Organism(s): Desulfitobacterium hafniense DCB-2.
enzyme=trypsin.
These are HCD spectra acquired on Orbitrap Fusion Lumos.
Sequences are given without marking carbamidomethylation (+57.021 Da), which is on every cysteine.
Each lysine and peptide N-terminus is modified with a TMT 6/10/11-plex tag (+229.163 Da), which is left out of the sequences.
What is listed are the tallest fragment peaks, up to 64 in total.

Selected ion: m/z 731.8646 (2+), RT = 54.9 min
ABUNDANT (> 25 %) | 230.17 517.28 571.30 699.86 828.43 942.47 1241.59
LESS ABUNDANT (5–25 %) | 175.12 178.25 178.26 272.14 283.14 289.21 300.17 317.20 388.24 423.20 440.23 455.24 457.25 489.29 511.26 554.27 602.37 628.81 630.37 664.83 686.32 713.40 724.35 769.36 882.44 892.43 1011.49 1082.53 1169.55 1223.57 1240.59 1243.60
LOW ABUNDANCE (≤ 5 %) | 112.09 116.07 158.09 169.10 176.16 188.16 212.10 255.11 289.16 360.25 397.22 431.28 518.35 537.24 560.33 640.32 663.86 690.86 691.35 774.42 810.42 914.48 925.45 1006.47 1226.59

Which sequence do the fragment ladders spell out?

A precursor at m/z 731.8646 with charge 2+ means a neutral mass of 1461.715 Da.

y fragments, read from the C-terminus, starting with one water and one proton (19.018):
y1 175.12: +156.10 = R
y2 289.16: +114.04 = N
y4 457.25: +168.09 = a gap that may be A + P (this step gives no order)
y5 571.30: +114.05 = N
y6 686.32: +115.02 = D
Going from the last y ion to the whole peptide (MH+): 776.40 = a gap (residues unknown)

b series (read from the N-terminus; start 1.007, a proton):
b1 317.20: +316.19 = S with the terminal +229.16
b2 388.24: +71.04 = A
b3 517.28: +129.04 = E
b4 630.37: +113.09 = L/I
b6 892.43: +262.06 = a gap that may be D + M(+15.99) (this step gives no order)
b7 1006.47: +114.04 = N

Across the two ladders, b 630.37 to the complement of y 686.32: 147.04 = M(+15.99)

What the steps support is SAELM(+15.99)DN[168.09 Da]NR; they leave the rest open. L stands for leucine or isoleucine, which have the same mass.

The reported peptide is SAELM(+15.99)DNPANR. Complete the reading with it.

- PA: calculated 168.090, observed 168.09
Calculated mass 1461.708 Da; observed 1461.715 Da.

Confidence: 99%
Assignments: 175.12: y1; 289.16: y2; 457.25: y4; 571.30: y5; 686.32: y6; 317.20: b1; 388.24: b2; 517.28: b3; 630.37: b4; 892.43: b6; 1006.47: b7; 158.09: y1-NH3; 272.14: y2-NH3; 440.23: y4-NH3; 554.27: y5-NH3; 769.36: y7-CH4SO; 882.44: y8-CH4SO; 1011.49: y9-CH4SO; 1082.53: y10-CH4SO; 713.40: b5-CH4SO; 828.43: b6-CH4SO; 942.47: b7-CH4SO; 289.21: a1; 360.25: a2; 489.29: a3; 602.37: a4; 699.86: p-CH4SO²⁺; 283.14: int. NPA; 112.09: immonium R-NH3; 230.17: whole tag